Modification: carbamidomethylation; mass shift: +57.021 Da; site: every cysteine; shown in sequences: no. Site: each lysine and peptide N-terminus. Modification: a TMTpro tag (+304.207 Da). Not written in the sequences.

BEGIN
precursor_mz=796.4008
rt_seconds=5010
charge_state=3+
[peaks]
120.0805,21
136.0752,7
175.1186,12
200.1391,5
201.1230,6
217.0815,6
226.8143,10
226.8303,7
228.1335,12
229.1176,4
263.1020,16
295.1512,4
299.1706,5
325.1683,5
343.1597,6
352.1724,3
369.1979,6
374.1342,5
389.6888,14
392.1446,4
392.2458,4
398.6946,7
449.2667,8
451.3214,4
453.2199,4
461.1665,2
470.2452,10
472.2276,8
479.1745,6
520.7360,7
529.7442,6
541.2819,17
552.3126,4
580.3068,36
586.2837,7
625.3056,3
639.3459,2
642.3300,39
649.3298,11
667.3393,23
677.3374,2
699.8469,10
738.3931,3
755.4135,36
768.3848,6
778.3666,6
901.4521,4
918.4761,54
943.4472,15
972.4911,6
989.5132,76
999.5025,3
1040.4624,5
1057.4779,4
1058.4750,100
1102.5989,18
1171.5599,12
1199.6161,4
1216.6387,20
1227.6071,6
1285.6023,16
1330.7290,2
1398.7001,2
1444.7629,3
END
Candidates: {"SGMSEFDINIAYLTATGHR": "65%", "SGMSEFDINLAYLTATGHR": "35%"}
These differ only by I and L, which have the same mass.
Observed mass: 2386.181 Da
Ions assigned (top candidate):
- y1+, 175.1186
- y3+, 369.1979
- y4+, 470.2452
- y5+, 541.2819
- y6+, 642.3300
- y7+, 755.4135
- y8+, 918.4761
- y9+, 989.5132
- y10+, 1102.5989
- y11+, 1216.6387
- y13+, 1444.7629
- b1+, 392.2458
- b2+, 449.2667
- b3+, 580.3068
- b4+, 667.3393
- b6+, 943.4472
- b7+, 1058.4750
- b8+, 1171.5599
- b9+, 1285.6023
- y2-NH3+, 295.1512
- y3-NH3+, 352.1724
- y4-NH3+, 453.2199
- y6-NH3+, 625.3056
- y7-NH3+, 738.3931
- y8-NH3+, 901.4521
- y9-NH3+, 972.4911
- y11-NH3+, 1199.6161
- b4-H2O+, 649.3298
- b5-H2O+, 778.3666
- b7-H2O+, 1040.4624
- a3+, 552.3126
- a4+, 639.3459
- int. IN-CO, 200.1391
- int. DI-CO, 201.1230
- int. SE, 217.0815
- int. IN, 228.1335
- int. DI, 229.1176
- int. FD, 263.1020
- int. NIA, 299.1706
- int. DIN, 343.1597
- int. EFD-H2O, 374.1342
- int. EFD, 392.1446
- int. SEFD, 479.1745
- Imm-F, 120.0805
- Imm-Y, 136.0752

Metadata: Proteins were subjected to digestion with trypsin. Mass spectrometer: Orbitrap Fusion Lumos.